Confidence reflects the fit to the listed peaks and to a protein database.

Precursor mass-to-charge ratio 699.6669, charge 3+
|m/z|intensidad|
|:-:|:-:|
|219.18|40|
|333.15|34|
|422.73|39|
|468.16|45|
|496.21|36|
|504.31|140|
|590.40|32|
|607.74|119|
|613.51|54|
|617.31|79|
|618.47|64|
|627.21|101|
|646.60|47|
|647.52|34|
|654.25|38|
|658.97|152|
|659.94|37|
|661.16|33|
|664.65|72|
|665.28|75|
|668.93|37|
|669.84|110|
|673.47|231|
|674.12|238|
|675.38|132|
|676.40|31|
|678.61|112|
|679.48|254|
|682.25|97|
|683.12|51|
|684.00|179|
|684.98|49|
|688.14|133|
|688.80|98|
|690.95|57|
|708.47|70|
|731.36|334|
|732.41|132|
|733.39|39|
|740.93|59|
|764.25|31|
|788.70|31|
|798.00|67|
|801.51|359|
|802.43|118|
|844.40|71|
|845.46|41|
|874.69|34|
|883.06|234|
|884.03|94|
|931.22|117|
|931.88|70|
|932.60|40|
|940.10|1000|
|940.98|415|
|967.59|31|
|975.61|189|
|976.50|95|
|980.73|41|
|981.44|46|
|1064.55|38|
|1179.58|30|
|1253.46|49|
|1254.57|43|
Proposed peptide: FANYWVHN[+0.9840]GYININNEK
Posterior probability: 0.98
Modified residues: deamidation on N8; Molecular formula: C97H133N25O28; Monoisotopic mass: 2095.9752 Da; Precursor mass error: +1.8 ppm; Bond coverage: 11 of 16; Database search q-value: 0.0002; Protein match: Cysteine--tRNA ligase (cysS, A0AAC9QVI0); Location: 248-264; Residues the ladder does not order: G9-Y10, I13-K17
Fragment annotation:
ion	m/z
y5+	617.31
y6+	731.36
y7+	844.40
y7++	422.73
y9+	1064.55
y10+	1179.58
y10++	590.40
y11++	658.97
y12++	708.47
y13++	801.51
y14++	883.06
y15++	940.10
y16++	975.61
b2+	219.18
b3+	333.15
b4+	496.21
b5+	682.25
b10+	1253.46
b11++	684.00
b12++	740.93
b5-NH3+	665.28
b6-NH3+	764.25
y4+ or y8++	504.31
b10++ or y15+++	627.21
b5+ iso1	683.12
y6+ iso1	732.41
y7+ iso1	845.46
b10+ iso1	1254.57

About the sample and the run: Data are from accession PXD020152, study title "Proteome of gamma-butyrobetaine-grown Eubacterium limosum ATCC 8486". Sample origin: Eubacterium limosum. The digestion used trypsin. Mass spectrometer used: Orbitrap Fusion. Fragments were measured at unit resolution, so match them within 0.5 m/z.